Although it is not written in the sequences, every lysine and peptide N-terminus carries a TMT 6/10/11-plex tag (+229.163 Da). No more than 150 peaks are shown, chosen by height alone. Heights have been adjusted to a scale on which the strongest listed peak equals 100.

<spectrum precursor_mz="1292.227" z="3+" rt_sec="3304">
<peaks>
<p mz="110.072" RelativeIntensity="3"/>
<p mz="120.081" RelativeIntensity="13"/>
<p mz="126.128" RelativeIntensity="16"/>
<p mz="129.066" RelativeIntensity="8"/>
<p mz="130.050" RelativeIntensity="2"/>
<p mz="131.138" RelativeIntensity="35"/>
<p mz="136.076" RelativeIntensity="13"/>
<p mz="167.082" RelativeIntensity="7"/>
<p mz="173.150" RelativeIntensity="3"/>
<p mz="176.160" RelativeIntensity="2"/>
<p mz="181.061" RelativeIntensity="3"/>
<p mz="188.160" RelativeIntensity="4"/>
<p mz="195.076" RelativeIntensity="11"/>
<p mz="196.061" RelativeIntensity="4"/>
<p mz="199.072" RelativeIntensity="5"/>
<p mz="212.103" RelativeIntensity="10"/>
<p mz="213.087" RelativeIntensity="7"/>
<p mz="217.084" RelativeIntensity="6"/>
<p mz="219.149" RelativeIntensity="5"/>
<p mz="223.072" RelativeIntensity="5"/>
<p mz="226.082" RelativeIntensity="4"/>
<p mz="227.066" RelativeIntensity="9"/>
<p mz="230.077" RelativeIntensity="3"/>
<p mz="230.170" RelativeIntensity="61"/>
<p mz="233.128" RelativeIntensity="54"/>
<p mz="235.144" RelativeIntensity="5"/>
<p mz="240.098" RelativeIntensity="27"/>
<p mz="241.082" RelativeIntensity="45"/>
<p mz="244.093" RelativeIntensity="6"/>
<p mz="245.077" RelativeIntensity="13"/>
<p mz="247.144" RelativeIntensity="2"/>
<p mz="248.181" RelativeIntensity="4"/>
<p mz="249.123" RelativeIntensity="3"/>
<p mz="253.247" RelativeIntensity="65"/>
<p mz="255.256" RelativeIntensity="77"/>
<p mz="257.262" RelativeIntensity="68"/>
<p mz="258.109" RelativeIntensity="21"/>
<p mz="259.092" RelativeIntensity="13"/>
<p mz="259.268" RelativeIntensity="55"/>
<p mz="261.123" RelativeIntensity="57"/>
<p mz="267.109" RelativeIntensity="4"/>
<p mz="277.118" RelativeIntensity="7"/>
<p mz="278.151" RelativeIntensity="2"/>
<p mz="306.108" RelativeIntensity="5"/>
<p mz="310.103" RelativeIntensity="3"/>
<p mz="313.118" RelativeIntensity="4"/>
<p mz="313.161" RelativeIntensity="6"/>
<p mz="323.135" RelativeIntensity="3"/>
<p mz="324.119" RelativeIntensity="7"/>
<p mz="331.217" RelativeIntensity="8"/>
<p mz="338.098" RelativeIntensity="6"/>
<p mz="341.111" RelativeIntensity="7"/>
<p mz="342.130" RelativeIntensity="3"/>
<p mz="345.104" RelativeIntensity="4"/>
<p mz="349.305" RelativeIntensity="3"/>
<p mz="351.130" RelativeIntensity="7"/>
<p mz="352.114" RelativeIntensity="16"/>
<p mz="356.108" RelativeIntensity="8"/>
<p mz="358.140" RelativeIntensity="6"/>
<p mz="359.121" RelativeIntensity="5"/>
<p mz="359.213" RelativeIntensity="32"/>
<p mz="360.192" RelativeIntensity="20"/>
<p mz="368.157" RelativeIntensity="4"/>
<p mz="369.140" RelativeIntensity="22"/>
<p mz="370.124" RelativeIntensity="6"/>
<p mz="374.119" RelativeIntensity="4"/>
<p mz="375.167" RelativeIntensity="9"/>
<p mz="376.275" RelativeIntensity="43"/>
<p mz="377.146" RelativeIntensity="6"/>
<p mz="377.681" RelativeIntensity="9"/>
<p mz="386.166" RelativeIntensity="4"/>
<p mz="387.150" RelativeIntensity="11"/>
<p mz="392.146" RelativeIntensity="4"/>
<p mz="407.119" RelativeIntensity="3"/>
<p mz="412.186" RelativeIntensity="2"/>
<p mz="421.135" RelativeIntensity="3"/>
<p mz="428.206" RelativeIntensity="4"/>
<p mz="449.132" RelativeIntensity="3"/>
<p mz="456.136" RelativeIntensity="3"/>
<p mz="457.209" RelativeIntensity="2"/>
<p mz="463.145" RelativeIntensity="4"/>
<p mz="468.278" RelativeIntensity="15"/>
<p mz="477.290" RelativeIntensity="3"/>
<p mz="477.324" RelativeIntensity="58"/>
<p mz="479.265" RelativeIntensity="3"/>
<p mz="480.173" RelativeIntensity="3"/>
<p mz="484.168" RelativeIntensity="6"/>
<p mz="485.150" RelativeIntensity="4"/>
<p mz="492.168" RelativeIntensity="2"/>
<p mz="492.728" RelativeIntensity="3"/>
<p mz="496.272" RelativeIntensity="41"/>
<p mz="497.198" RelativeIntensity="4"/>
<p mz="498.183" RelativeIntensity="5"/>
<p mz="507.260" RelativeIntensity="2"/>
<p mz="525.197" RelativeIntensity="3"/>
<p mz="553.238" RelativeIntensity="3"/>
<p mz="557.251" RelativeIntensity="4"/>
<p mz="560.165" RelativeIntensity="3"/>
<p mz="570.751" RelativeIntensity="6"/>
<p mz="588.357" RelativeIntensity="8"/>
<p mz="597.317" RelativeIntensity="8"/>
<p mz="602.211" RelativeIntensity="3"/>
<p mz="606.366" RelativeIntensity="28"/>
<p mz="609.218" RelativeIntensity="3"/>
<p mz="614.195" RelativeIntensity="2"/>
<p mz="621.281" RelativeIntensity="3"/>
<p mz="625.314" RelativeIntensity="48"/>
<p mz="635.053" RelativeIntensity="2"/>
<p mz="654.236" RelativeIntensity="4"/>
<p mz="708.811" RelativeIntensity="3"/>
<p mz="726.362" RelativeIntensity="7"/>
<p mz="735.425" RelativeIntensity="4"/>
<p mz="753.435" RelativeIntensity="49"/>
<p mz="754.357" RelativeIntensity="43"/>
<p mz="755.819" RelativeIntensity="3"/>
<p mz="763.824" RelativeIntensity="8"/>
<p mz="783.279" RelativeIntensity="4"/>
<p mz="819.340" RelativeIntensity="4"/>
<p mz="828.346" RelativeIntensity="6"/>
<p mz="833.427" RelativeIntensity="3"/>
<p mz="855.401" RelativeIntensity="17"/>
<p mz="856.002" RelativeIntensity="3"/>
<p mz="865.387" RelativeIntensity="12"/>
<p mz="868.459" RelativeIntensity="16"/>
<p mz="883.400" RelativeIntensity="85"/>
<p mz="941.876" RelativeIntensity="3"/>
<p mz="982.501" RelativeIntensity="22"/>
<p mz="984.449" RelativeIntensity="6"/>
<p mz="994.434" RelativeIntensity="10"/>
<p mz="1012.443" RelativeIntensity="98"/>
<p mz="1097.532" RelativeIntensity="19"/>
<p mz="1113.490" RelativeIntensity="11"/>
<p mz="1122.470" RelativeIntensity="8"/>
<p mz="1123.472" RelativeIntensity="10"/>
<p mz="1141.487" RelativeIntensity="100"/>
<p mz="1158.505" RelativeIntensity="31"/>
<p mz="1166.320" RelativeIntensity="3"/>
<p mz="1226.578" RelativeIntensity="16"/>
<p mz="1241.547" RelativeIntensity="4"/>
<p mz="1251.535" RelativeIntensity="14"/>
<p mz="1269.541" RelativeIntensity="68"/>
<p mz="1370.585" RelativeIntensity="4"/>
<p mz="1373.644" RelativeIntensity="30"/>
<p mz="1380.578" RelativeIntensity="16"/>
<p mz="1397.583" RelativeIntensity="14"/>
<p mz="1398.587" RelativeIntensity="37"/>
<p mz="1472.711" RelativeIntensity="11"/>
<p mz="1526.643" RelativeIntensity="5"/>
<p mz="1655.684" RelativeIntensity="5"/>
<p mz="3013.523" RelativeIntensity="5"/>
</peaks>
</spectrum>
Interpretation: EHEEEEEQEQEEDENPYVFEDNDFETK
Reliability: 99%
Not ruled out: none
Monoisotopic mass: 3873.6543 Da; Bond coverage: 21 of 26; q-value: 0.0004; Source protein: p54 protein (p54, O49927); Location: 75-101; Measured neutral mass: 3873.659 Da; Order not shown by the fragments: E12-Y17
Identified fragments:
imm H 110.072
imm F 120.081
reporter 126.128
reporter 131.138
imm Y 136.076
int NP 212.103
int ED-CO 217.084
int VF-CO 219.149
int EN-H2O 226.082
int ED-H2O 227.066
int DN 230.077
tag ion 230.170
int PY-CO 233.128
int EQ-H2O 240.098
int EE-H2O 241.082
int EN 244.093
int ED 245.077
int VF 247.144
int FE-CO 249.123
int EQ 258.109
int EE 259.092
int PY 261.123
int HE 267.109
int FE 277.118
b3²⁺ 313.161
a1 331.217
int DEN-H2O 341.111
int DND 345.104
int EED-H2O 356.108
int DEN 359.121
b1 359.213
int PYV 360.192
int QEQ-H2O 368.157
int EEQ-H2O 369.140
int EED 374.119
int NPY 375.167
y1 376.275
int NDF 377.146
b4²⁺ 377.681
int QEQ 386.166
int EEQ 387.150
int FED 392.146
a2 468.278
y2 477.324
b2 496.272
int PYVF 507.260
int HEEE 525.197
y3-H2O 588.357
a3 597.317
y3 606.366
b3 625.314
a4 726.362
y4-H2O 735.425
y4 753.435
b4 754.357
b10²⁺ 763.824
b11-H2O²⁺ 819.340
b11²⁺ 828.346
a5 855.401
b5-H2O 865.387
y5 868.459
b5 883.400
b13-NH3²⁺ 941.876
y6 982.501
a6 984.449
b6-H2O 994.434
b6 1012.443
y7 1097.532
a7 1113.490
b7-H2O 1123.472
b7 1141.487
y8 1226.578
a8 1241.547
b8 1269.541
a9 1370.585
y9 1373.644
b9-H2O 1380.578
b9 1398.587
y10 1472.711
b10 1526.643
b11 1655.684

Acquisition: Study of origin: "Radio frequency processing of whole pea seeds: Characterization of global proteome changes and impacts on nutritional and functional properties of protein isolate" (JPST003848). Derived from Lathyrus oleraceus subsp. oleraceus. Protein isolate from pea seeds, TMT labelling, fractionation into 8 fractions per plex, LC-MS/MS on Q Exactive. Sample details: material: seed protein isolate. Digestion: trypsin. MS instrument: Q Exactive.